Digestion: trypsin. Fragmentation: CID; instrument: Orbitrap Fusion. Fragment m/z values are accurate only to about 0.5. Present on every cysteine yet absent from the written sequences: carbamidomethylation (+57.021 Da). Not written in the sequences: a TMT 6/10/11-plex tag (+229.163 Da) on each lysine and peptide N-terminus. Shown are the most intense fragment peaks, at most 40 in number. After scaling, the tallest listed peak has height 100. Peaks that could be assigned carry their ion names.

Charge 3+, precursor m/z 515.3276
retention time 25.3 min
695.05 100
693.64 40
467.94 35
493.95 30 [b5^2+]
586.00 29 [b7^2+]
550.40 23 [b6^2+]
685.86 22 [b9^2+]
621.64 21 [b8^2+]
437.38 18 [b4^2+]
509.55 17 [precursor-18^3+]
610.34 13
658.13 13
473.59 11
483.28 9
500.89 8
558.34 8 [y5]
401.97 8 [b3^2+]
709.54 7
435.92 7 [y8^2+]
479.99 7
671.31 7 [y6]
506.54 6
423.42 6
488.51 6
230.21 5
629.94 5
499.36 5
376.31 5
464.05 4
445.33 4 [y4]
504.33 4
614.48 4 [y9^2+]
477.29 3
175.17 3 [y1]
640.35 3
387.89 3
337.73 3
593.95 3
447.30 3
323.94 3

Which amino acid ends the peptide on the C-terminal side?
R, arginine.

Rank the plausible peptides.
SKQAILAAQR (confident, 99%)

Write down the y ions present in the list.
y1, y4, y5, y6, y8 and y9.

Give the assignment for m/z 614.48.
The ion y9^2+ accounts for m/z 614.48: the last 9 residues (KQAILAAQR), charge 2+.

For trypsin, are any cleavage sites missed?
The chain stayed uncut after K2, which makes 1.